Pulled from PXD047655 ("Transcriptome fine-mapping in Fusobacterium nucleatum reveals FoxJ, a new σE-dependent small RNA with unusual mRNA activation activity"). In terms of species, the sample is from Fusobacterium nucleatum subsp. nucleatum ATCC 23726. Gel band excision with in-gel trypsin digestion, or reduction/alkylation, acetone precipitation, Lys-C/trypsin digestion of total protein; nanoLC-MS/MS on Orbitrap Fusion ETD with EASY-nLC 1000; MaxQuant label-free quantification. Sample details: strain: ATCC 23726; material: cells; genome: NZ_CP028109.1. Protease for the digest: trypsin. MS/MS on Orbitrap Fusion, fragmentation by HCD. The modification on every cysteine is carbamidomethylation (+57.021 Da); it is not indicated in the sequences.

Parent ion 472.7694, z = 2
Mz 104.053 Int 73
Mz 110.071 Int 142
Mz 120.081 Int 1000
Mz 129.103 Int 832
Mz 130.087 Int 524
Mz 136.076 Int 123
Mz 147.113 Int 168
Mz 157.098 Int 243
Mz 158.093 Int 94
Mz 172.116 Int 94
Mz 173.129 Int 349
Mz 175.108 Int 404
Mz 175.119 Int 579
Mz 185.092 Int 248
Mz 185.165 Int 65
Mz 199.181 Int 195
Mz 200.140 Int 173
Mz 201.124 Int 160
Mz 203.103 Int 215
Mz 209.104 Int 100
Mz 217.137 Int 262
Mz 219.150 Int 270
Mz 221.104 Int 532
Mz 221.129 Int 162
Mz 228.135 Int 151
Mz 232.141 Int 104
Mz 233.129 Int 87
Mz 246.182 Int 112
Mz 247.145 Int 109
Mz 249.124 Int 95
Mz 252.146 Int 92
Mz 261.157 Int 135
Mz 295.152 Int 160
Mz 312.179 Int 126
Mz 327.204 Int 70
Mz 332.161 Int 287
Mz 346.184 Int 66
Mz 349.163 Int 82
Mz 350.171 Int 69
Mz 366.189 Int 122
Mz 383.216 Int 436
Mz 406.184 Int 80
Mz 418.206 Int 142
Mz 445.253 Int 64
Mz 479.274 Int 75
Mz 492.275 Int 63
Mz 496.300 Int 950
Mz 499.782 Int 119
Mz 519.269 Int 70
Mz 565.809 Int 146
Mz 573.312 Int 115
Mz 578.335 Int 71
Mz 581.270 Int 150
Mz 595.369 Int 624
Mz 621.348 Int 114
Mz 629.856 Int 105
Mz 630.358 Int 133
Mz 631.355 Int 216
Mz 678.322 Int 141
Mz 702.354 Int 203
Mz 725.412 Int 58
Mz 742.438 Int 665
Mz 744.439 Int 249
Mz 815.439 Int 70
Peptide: TTFVIAHR
How sure: 0.99
Close rivals: -
Modified residues: none
Error: +0.3 ppm
Explained intensity: 50%
Cleavages seen: 6 of 7
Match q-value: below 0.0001
Organism: Fusobacterium nucleatum
Order not shown by the fragments: none
Peak annotations: F immonium (120.081) | y4 (496.300) | y6 (742.438) | y5 (595.369) | y1 (175.119) | y3 (383.216) | a2 (175.108) | b3-H2O (332.161) | int(FV-CO) (219.150) | b2-H2O (185.092) | b2 (203.103) | int(TF-CO) (221.129) | y2-NH3 (295.152) | H immonium (110.071) | y2 (312.179) | y3-NH3 (366.189) | int(FV) (247.145) | int(AH) (209.104) | int(TF) (249.124) | y1-NH3 (158.093) | y4-NH3 (479.274) | b3 (350.171) | y6-NH3 (725.412)